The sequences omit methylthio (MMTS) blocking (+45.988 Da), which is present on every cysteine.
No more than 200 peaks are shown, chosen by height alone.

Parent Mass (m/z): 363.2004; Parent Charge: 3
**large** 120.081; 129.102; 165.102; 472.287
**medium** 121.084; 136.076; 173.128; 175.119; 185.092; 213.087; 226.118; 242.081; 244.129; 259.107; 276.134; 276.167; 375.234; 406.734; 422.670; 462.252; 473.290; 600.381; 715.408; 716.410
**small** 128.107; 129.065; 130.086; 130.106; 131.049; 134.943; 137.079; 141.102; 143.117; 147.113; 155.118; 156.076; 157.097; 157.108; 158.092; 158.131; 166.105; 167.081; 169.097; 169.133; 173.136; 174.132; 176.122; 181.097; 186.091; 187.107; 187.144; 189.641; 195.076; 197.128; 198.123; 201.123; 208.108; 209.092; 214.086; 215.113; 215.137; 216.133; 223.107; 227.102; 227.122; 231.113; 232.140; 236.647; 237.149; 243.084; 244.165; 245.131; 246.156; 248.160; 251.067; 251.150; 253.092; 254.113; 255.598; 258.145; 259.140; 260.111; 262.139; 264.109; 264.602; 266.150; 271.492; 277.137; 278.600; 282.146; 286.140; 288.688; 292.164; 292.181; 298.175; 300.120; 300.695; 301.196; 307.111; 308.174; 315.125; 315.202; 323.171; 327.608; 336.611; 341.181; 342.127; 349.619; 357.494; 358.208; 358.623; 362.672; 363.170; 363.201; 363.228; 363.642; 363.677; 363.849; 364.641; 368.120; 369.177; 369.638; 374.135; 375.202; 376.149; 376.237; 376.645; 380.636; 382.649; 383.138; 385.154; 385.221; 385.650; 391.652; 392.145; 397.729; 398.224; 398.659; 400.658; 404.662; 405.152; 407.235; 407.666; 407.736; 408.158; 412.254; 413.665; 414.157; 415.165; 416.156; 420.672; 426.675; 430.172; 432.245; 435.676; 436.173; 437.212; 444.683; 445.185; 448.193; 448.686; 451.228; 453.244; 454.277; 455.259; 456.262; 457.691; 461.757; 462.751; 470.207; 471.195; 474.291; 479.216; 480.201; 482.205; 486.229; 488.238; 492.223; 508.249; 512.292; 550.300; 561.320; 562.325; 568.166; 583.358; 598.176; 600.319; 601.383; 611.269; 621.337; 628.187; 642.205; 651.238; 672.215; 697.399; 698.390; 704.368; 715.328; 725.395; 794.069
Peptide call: FQPDKPVTR
Certainty: 99%
Mods: none | Molecular formula: C49H78N14O14 | Calculated monoisotopic mass: 1086.5822 Da | Matched intensity: 63%
Labelled peaks: imm. F 120.081, y4 472.287, y6 715.408, y5 600.381, int. VT-CO 173.128, y7²⁺ 406.734, y4 M+1 473.290, y1 175.119, int. QP 226.118, int. PD-CO 185.092, int. PD 213.087, int. DK 244.129, y8-NH3²⁺ 462.252, imm. F M+1 121.084, b2-NH3 259.107, b2 276.134, y3 375.234, y2 276.167, y6 M+1 716.410, y5 M+1 601.383, y5²⁺ 300.695, y4²⁺ 236.647, y7²⁺ M+1 407.235, y8-H2O²⁺ 461.757, int. PDK 341.181, y4-NH3 455.259, precursor³⁺ 363.201, y2-NH3 259.140, y8-NH3²⁺ M+1 462.751, y7-H2O²⁺ 397.729, y5-NH3²⁺ 292.181, y6²⁺ 358.208, y1-NH3 158.092, int. PV-CO 169.133, int. VT 201.123, int. PV 197.128, y4²⁺ M+1 237.149, y7-NH3²⁺ 398.224, y4 M+2 474.291, int. VT-CO M+1 174.132, y7²⁺ M+2 407.736, y4-NH3 M+1 456.262, y5²⁺ M+1 301.196, y5-NH3 583.358, int. QP M+1 227.122, int. PVT 298.175, y7³⁺ 271.492, b2-NH3 M+1 260.111, int. DK-CO 216.133, y4-H2O 454.277, b4-H2O 470.207, y3 M+1 376.237, int. QP-CO 198.123, y1 M+1 176.122, y1-H2O 157.108, int. DK M+1 245.131, b2 M+1 277.137, y6-H2O 697.399

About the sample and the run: Biological source: Marchantia polymorpha. Cleavage enzyme: trypsin. MS/MS on Orbitrap Exploris 480, fragmentation by HCD.